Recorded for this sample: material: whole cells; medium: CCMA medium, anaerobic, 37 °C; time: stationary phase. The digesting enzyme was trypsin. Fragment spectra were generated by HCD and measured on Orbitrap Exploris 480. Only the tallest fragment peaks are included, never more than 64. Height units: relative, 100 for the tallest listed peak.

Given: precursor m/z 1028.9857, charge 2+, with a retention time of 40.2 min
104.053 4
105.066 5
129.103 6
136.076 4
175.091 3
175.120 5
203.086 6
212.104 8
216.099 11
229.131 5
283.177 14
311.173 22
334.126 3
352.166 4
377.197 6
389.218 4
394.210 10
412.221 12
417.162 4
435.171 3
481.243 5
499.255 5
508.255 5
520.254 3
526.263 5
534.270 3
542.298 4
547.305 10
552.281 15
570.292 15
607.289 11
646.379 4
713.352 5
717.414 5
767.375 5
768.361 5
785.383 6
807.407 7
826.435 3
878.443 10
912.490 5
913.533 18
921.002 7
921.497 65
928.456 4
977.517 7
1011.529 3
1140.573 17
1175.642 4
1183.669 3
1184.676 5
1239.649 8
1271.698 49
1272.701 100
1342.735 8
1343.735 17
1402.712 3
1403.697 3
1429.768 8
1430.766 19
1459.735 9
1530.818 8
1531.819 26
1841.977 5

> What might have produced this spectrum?
MAMTYGYVYVASISMGANK (confidence 0.99)

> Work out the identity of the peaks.
389.218 y4, 520.254 y5 +M, 607.289 y6 +S, 807.407 y8 +SI, 878.443 y9 +A, 977.517 y10 +V, 1140.573 y11 +Y, 1239.649 y12 +V, 1402.712 y13 +Y, 1459.735 y14 +G, 203.086 b2 +MA, 334.126 b3 +M, 435.171 b4 +T, 129.103 y1-H2O, 417.162 b4-H2O, 175.091 a2, 104.053 imm M, 136.076 imm Y
Likely interfering peptide: SQPGGVTSAPFNPVAVAVAMR/2 at m/z 1028.54, with 175.120 y1, 216.099 b2, 377.197 y3, 526.263 b6, 547.305 y5, 646.379 y6, 717.414 y7, 785.383 b9, 913.533 y9, 1271.698 y12, 1342.735 y13, 1429.768 y14, 1530.818 y15